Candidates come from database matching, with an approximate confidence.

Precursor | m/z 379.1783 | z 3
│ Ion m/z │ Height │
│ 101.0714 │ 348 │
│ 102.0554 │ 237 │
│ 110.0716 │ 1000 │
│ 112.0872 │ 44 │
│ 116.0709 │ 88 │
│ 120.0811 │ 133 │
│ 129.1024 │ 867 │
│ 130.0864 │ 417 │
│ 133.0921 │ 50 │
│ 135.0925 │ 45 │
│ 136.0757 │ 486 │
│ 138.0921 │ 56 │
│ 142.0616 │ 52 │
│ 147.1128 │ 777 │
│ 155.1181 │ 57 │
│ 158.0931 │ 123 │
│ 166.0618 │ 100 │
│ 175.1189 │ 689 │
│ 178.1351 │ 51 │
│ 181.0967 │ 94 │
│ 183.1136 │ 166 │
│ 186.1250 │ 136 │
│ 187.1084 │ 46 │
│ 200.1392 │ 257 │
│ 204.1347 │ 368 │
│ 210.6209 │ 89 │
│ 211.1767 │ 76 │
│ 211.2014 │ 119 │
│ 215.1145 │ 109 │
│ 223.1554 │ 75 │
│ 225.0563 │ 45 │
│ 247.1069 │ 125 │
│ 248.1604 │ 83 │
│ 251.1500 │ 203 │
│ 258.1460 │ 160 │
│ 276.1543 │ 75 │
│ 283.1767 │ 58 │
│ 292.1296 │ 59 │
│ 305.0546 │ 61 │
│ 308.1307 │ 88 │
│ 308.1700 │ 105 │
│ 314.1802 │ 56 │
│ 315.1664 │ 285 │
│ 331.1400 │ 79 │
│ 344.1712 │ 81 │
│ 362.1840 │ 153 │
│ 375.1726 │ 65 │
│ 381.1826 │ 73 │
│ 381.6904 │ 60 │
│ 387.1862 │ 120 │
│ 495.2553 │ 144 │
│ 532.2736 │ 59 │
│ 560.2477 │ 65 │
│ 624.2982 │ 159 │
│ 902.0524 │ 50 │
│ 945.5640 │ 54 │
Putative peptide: M[Oxidation]NIHEYQGK
How sure: high, 99%
Modifications: oxidation on M1 | Monoisotopic mass: 1134.5128 Da | Error: +0.2 ppm | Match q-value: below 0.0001 | Neutral mass: 1134.513 Da
Ion assignments: 101.0714 is imm(Q), 102.0554 is imm(E), 110.0716 is imm(H), 129.1024 is y1-H2O, 130.0864 is y1-NH3, 136.0757 is imm(Y), 147.1128 is y1, 186.1250 is y2-H2O, 187.1084 is y2-NH3, 204.1347 is y2, 314.1802 is y3-H2O, 315.1664 is y3-NH3, 375.1726 is b3, 381.1826 is y6++, 495.2553 is y4, 624.2982 is y5

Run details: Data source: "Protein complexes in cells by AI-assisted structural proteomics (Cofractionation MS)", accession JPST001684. The material is from Bacillus subtilis subsp. subtilis str. 168. The sample: strain: 168. Enzymatic digestion was performed using trypsin. Instrument used: Q Exactive.